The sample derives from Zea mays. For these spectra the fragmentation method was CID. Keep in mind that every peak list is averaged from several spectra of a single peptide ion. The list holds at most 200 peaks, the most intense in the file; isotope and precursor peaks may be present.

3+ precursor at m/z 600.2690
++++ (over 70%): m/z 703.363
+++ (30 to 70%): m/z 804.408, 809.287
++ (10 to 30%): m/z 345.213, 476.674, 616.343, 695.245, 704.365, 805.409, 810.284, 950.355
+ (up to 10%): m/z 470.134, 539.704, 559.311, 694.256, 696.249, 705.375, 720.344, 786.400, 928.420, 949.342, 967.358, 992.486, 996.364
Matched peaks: b4 = 470.134; b9-H2O^2 = 539.704; y5 = 559.311; b6 = 695.245; b6 isotope = 696.249; y7 = 703.363; y7 isotope = 704.365; y7 2nd isotope = 705.375; y8-H2O = 786.400; y8 = 804.408; y8 isotope = 805.409; b7 = 809.287; b7 isotope = 810.284
Likeliest peptide: C[Carbamidomethyl]DHGPQNWTSGVDLGR, very strong, 99%
Calculated mass: 1797.7853 Da | Stretches of unproven order: C1-G4, P5-Q6, S10-G11, V12-R16